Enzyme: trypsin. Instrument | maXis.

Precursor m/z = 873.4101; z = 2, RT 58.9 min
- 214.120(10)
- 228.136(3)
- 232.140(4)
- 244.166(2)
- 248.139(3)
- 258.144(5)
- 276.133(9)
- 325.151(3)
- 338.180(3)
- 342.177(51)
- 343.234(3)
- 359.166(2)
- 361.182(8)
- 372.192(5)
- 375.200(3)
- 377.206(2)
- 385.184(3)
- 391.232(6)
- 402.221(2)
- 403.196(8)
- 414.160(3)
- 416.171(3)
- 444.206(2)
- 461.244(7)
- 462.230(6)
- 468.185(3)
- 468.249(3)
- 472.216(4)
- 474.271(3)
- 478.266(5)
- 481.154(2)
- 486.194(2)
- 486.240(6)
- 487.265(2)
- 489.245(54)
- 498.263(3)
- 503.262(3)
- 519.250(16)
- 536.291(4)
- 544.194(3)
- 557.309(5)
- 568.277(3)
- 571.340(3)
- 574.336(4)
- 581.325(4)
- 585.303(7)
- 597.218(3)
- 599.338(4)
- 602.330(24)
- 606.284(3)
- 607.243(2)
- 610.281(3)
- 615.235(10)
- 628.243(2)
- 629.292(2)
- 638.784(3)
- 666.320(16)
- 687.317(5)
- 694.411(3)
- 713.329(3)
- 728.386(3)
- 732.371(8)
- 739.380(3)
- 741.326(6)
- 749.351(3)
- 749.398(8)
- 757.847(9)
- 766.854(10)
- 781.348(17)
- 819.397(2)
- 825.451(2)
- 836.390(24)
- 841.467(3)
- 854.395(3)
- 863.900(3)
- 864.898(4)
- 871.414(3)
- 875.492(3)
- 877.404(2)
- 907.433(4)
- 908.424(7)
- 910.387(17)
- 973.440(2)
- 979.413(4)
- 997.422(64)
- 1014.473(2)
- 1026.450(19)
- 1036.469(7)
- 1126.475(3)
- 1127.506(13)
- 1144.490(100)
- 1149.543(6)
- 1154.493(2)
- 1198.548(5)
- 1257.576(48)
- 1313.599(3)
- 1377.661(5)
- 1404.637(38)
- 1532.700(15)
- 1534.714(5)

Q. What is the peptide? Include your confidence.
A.
* NVQFIFSEDFGTEGR	near certain, 99%

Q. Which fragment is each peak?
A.
232.140 → y2+
361.182 → y3+
462.230 → y4+
519.250 → y5+
666.320 → y6+
781.348 → y7+
910.387 → y8+
997.422 → y9+
1144.490 → y10+
1257.576 → y11+
629.292 → y11++
1404.637 → y12+
1532.700 → y13+
766.854 → y13++
214.120 → b2+
342.177 → b3+
489.245 → b4+
602.330 → b5+
749.398 → b6+
979.413 → y9-H2O+
1126.475 → y10-H2O+
757.847 → y13-H2O++
325.151 → b3-NH3+
472.216 → b4-NH3+
585.303 → b5-NH3+
732.371 → b6-NH3+
819.397 → b7-NH3+
574.336 → a5+
864.898 → precursor-NH3++
228.136 → int VQ
248.139 → int QF-CO
276.133 → int QF
375.200 → int VQF